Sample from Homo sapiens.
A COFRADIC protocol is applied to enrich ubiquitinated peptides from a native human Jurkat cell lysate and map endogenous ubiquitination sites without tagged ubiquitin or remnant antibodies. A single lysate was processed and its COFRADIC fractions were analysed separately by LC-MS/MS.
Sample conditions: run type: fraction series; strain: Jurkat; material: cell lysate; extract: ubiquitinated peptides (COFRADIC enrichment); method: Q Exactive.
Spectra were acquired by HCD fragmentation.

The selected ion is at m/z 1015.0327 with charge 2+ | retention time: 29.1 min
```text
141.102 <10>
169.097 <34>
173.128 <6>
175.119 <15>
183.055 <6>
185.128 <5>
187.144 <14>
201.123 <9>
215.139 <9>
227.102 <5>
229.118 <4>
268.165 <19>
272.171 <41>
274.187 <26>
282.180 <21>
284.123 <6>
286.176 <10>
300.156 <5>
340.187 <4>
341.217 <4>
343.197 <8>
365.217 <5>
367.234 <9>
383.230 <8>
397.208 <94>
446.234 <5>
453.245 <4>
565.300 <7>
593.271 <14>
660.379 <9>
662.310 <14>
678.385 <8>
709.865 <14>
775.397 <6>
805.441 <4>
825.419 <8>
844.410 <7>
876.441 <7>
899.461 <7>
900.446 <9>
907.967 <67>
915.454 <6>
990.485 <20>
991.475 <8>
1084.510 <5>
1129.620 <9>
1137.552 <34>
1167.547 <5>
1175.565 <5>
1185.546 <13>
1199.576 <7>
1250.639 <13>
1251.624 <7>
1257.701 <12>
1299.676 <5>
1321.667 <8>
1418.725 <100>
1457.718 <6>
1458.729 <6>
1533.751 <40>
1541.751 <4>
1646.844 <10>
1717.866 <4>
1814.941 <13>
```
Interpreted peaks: 141.102 int. PA-CO, 169.097 int. PA, 173.128 int. IS-CO, 175.119 y1, 185.128 int. AI, 187.144 a2, 201.123 int. IS, 215.139 b2, 229.118 int. ID, 274.187 y2, 282.180 int. IPA, 284.123 int. DPA, 300.156 int. AID, 365.217 b4-H2O, 383.230 b4, 397.208 int. PAID, 446.234 y4, 565.300 int. PAIDPA, 662.310 y6, 709.865 y13²⁺, 775.397 y7, 876.441 y8, 899.461 y17-NH3²⁺, 907.967 y17²⁺, 990.485 y9, 1137.552 y10, 1250.639 y11, 1321.667 y12, 1418.725 y13, 1533.751 y14, 1646.844 y15, 1717.866 y16, 1814.941 y17
Putative peptide: TIPAIDPALFNTISQ[Deamidated]GDVR
Reliability: 99%
Alternative assignments: none
Monoisotopic mass: 2028.0528 Da; Precursor mass error: -0.9 ppm; Share of listed intensity explained: 70%; Cleavages seen: 15 of 18; Protein's organism: Homo sapiens; Neutral mass: 2028.051 Da; Residues whose order the peaks leave open: T1-I2, S14-Q15, G16-D17